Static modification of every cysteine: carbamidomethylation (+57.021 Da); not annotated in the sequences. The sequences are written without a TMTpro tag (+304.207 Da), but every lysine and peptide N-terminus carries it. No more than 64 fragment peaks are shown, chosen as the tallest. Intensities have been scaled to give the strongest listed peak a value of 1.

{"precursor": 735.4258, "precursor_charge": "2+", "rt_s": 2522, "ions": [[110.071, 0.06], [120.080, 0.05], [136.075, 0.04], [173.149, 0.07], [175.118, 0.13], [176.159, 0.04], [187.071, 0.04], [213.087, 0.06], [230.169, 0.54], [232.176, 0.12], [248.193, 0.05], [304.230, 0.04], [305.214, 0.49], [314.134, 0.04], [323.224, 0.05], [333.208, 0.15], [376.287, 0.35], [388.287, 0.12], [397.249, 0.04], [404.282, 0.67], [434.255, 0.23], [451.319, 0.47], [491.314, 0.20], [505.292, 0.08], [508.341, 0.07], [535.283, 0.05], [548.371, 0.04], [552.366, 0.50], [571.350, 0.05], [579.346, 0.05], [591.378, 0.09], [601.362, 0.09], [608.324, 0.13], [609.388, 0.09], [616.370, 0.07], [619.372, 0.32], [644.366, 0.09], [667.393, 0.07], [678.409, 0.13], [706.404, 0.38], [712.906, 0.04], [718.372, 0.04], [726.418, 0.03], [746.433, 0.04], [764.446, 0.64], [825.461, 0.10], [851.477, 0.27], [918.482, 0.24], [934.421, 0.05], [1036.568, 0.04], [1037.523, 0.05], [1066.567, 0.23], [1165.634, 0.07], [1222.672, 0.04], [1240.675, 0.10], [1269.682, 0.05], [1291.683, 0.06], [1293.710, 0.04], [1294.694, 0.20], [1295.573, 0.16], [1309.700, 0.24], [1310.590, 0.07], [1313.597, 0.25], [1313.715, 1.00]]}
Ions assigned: 213.087 (internal PD) | 305.214 (intact tag) | 314.134 (internal PDT) | 376.287 (a(1)) | 404.282 (b(1)) | 451.319 (y(1)) | 491.314 (b(2)) | 552.366 (y(2)) | 591.378 (a(3)) | 601.362 (b(3)-18) | 619.372 (b(3)) | 667.393 (y(3)) | 678.409 (a(4)) | 706.404 (b(4)) | 726.418 (p-18(2+)) | 746.433 (y(4)-18) | 764.446 (y(4)) | 851.477 (y(5)) | 918.482 (b(6)) | 1066.567 (y(7))
Possible peptides:
1. VSQSPDTK, probability 99%
Chemical formula: C51[13C]14H110N12[15N]4O21 | Monoisotopic mass: 1468.8383 Da | Mass error: -0.8 ppm | Backbone bonds with an ion: 7 of 7 | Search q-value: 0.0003 | Taxon: Mus musculus | Order not fixed by the main ion series: none

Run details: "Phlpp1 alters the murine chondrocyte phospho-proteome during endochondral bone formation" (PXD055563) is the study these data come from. The sample analysed here came from Mus musculus. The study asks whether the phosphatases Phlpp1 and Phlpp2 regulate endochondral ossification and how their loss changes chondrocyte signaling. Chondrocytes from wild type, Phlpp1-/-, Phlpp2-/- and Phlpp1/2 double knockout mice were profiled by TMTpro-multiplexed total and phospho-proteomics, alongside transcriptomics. Sample details: material: chondrocytes; extract: total protein (unenriched); fraction: 03. Proteolysis: trypsin. Acquisition was done on Orbitrap Fusion Lumos.